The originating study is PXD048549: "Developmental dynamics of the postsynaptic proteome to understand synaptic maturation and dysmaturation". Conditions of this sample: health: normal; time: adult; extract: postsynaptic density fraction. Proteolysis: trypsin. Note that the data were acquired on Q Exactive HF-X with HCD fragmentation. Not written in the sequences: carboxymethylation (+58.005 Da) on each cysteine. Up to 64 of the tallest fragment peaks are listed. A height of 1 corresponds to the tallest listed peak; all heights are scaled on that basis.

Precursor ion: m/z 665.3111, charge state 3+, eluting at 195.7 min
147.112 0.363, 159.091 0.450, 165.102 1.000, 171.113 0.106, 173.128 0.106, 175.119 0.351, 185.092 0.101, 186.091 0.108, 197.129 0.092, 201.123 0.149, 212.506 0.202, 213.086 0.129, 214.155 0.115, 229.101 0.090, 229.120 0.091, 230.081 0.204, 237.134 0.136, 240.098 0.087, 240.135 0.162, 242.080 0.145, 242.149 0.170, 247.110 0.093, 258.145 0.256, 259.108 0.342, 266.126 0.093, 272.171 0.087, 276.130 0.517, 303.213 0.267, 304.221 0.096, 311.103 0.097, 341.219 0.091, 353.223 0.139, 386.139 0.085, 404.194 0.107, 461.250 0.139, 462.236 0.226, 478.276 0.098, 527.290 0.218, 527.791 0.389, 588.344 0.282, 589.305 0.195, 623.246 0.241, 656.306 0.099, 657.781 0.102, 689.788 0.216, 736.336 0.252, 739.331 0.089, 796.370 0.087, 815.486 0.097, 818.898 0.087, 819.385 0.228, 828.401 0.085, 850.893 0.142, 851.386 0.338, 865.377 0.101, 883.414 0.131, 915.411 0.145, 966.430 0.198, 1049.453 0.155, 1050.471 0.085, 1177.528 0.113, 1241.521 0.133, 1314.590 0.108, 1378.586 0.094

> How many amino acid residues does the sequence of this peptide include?
Number of residues: 15.

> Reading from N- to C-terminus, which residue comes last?
Lysine (K)

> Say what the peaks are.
{"147.112": "y1", "462.236": "y3", "623.246": "y4", "736.336": "y5", "865.377": "y6", "966.430": "y7", "1241.521": "y9", "1378.586": "y10", "689.788": "y10^2+", "739.331": "y11^2+", "276.130": "b2", "404.194": "b3", "258.145": "y2-H2O", "1177.528": "y9-CH4SO", "1314.590": "y10-CH4SO", "259.108": "b2-NH3", "850.893": "b13-H2O^2+", "851.386": "b13-NH3^2+", "915.411": "b14-H2O^2+", "341.219": "int. QLV", "478.276": "int. QLVH", "159.091": "immonium W"}

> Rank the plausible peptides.
1. FQQLVHQM[+15.9949]TELCWEK - 0.99

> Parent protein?
Mitochondrial import inner membrane translocase subunit Tim8 A (Timm8a1, Q9WVA2, Mus musculus), residues 32 to 46; the same sequence is also encoded elsewhere (other genes: 2).

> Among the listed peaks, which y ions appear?
y1, y3, y4, y5, y6, y7, y9, y10 and y11.